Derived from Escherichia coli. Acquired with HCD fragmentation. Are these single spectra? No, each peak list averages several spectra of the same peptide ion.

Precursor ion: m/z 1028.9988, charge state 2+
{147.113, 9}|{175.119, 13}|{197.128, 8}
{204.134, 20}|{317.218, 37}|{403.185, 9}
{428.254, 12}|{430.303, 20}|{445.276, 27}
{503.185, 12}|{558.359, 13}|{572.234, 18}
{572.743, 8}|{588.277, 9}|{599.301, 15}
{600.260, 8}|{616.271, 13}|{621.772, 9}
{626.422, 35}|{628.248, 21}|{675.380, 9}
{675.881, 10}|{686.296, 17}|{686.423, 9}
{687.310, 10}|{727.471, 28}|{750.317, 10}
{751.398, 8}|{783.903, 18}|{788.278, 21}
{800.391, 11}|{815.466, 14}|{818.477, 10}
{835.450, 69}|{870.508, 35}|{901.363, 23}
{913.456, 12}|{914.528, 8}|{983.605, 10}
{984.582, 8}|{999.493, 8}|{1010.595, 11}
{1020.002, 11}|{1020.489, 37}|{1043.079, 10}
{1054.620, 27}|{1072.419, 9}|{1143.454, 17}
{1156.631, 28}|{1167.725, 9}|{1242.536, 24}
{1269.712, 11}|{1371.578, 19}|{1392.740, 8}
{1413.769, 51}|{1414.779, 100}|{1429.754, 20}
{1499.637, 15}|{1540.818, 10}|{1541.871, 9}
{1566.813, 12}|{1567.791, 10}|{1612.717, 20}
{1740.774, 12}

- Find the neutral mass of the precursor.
  That works out to 2055.983 Da: (m/z − 1.00728) × 2.

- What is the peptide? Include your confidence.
  C[+57.0215]ATSAHC[+57.0215]IGNAVEQIQLGK, probability 99%

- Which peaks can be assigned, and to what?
  1020.489 prec-17^2 | 317.218 y3 | 1156.631 y11 | 445.276 y4 | 1242.536 b12 | 901.363 b8 | 628.248 b6 | 788.278 b7 | 1429.754 y13 | 204.134 y2 | 1612.717 b15 | 1371.578 b13 | 572.234 b11^2 | 783.903 y14^2 | 686.296 b13^2 | 1143.454 b11 | 1499.637 b14 | 815.466 y7 | 558.359 y5 | 428.254 y4-17 | 913.456 y17^2 | 1566.813 y14 | 1740.774 b16 | 1269.712 y12 | 1020.002 prec-18^2 | 750.317 b14^2 | 1567.791 y14 isotope | 1072.419 b10 | 147.113 y1 | 686.423 y6 | 621.772 b12^2 | 572.743 b11^2 isotope | 600.260 a6 | 914.528 y8

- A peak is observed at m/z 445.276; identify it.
  The peak at m/z 445.276 is assigned to y4, which represents the last 4 residues (QLGK), charge 1+.